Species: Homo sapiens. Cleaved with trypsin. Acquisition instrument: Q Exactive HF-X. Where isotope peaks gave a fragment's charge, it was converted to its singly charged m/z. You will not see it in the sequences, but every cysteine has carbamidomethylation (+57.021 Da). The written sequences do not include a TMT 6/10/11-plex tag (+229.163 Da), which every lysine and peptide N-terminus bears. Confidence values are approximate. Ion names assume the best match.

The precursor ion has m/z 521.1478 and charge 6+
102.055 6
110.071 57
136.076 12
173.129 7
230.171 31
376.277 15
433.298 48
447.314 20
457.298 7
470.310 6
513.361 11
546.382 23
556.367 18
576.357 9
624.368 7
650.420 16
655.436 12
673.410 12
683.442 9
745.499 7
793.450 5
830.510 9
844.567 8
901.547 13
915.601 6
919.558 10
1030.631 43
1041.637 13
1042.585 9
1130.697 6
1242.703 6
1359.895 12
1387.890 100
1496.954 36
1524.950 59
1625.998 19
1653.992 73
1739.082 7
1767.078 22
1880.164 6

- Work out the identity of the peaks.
  102.06 (Imm-E), 110.07 (Imm-H), 230.17 (tag ion), 376.28 (y1), 433.30 (y2), 546.38 (y3), 624.37 (internal KHE), 683.44 (y4), 745.50 (b3), 844.57 (b4), 915.60 (b5), 1030.63 (b6), 1042.59 (y8), 1242.70 (y10), 1359.90 (a7), 1387.89 (b7), 1496.95 (a8), 1524.95 (b8), 1626.00 (a9), 1653.99 (b9), 1739.08 (a10), 1767.08 (b10), 1880.16 (b11)

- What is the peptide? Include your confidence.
  KSAVADKHELLSLASSNHLGK, probability 0.99

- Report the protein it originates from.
  Eukaryotic translation initiation factor 3 subunit H (EIF3H, O15372), residues 221 to 241.

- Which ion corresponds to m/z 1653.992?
  The ion observed at m/z 1653.992 is b9. It represents the first 9 residues (KSAVADKHE), charge 1+.

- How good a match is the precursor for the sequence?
  The calculated value is m/z 521.1478, and the resulting error is 0.0 ppm.

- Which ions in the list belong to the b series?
  b3, b4, b5, b6, b7, b8, b9, b10 and b11.